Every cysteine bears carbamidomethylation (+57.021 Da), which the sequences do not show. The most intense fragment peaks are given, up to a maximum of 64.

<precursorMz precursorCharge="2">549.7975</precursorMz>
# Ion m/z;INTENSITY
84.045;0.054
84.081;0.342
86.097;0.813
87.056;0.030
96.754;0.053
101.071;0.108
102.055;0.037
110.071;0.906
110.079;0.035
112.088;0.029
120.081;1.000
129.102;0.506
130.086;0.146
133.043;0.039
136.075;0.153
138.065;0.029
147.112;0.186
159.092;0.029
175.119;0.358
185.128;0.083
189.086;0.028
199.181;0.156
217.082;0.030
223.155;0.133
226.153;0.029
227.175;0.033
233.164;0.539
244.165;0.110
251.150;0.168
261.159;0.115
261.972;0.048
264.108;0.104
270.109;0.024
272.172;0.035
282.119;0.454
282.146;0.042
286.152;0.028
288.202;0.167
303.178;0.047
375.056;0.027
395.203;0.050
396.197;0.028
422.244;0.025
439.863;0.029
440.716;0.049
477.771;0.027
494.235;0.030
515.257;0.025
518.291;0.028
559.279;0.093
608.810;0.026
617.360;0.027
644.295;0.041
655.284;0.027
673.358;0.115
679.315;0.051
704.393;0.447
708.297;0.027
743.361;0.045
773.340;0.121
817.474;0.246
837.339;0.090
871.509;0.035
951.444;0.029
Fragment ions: 84.045 (imm E-H2O) | 86.097 (imm L/I) | 102.055 (imm E) | 110.071 (imm H) | 112.088 (imm R-NH3) | 175.119 (y1) | 223.155 (internal HI-CO) | 251.150 (internal HI) | 264.108 (b3-H2O) | 282.119 (b3) | 288.202 (y2) | 395.203 (b4) | 477.771 (y8++) | 518.291 (y4) | 617.360 (y5) | 704.393 (y6) | 817.474 (y7)
Interpretation: SGHISVTELR (confident, 99%)
Elemental formula: C46H79N15O16; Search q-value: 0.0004; Protein match: Peflin (TRIADDRAFT_21717, B3RQA5); Precursor neutral mass: 1097.580 Da

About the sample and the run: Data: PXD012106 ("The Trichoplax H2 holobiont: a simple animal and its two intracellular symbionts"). The biological material was derived from Trichoplax sp. H2. Experimental condition: material: whole animals. Enzymatic digestion was performed using trypsin. Acquisition: HCD on Q Exactive.